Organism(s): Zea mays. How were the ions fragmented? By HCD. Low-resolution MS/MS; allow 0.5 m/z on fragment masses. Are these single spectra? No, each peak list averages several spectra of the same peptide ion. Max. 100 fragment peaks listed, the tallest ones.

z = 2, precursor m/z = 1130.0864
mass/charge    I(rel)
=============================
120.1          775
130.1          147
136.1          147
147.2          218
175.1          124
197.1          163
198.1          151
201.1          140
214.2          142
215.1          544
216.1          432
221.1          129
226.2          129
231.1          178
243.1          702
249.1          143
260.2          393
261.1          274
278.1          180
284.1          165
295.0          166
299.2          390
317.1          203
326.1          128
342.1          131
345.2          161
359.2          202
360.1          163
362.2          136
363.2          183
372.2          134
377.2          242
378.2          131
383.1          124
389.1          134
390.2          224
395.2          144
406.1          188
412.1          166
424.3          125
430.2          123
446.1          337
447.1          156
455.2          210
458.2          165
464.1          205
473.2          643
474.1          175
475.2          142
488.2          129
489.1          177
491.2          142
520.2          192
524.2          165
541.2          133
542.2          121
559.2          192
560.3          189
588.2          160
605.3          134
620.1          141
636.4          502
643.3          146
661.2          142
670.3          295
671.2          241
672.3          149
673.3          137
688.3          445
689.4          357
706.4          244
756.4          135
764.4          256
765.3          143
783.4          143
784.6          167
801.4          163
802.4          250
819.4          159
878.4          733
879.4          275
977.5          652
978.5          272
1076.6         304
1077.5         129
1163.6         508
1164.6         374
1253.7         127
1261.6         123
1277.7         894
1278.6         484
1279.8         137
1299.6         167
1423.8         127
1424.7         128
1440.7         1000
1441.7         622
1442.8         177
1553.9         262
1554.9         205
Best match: ELFTNTLYNSVVNQYNVLK
Certainty: 0.99
Chemical formula: C103H159N25O32
Matched intensity: 56%
Fragment matches: 120.1 = imm F | 136.1 = imm Y | 147.2 = y1+ | 215.1 = a2+ | 243.1 = b2+ | 260.2 = y2+ | 342.1 = y3-NH3+ | 359.2 = y3+ | 362.2 = a3+ | 372.2 = b3-H2O+ | 390.2 = b3+ | 455.2 = y4-H2O+ | 473.2 = y4+ or b4-H2O+ | 491.2 = b4+ | 588.2 = b5-NH3+ | 605.3 = b5+ | 636.4 = y5+ | 688.3 = b6-H2O+ | 706.4 = b6+ | 764.4 = y6+ | 765.3 = y6+ 13C | 801.4 = b7-H2O+ | 802.4 = b7-NH3+ | 819.4 = b7+ | 878.4 = y7+ | 879.4 = y7+ 13C | 977.5 = y8+ | 978.5 = y8+ 13C | 1076.6 = y9+ | 1077.5 = y9+ 13C | 1163.6 = y10+ | 1164.6 = y10+ 13C | 1277.7 = y11+ | 1278.6 = y11+ 13C | 1440.7 = y12+ | 1441.7 = y12+ 13C | 1553.9 = y13+ | 1554.9 = y13+ 13C